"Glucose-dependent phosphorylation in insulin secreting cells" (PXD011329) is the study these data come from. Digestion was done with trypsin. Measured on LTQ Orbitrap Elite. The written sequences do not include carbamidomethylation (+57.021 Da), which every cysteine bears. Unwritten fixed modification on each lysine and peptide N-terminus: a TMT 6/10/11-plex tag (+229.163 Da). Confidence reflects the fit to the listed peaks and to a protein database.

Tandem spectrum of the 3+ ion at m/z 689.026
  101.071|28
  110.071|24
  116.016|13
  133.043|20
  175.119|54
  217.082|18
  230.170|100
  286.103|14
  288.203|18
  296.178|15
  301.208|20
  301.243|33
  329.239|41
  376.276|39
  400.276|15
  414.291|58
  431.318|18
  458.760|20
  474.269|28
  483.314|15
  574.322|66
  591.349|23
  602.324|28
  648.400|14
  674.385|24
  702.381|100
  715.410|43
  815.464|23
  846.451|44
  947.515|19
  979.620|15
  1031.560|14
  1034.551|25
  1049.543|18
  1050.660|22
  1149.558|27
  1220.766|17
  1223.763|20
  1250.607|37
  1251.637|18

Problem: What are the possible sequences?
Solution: ALCQITDSTMLQAVER (confidence 0.99)

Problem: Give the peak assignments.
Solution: 702.381 (b_4) | 230.170 (tag ion) | 574.322 (b_3) | 414.291 (b_2) | 175.119 (y_1) | 846.451 (y_7) | 715.410 (y_6) | 1250.607 (y_11) | 474.269 (y_4) | 602.324 (y_5) | 101.071 (imm Q) | 1149.558 (y_10) | 674.385 (a_4) | 815.464 (b_5) | 301.208 (b_1) | 133.043 (imm C(cam)) | 217.082 (int TD)

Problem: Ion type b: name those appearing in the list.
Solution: b1, b2, b3, b4 and b5.

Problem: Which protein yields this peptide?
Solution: Coatomer subunit gamma-1 (Copg1, Q4AEF8), residues 127 to 142.

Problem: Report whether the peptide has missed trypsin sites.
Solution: No.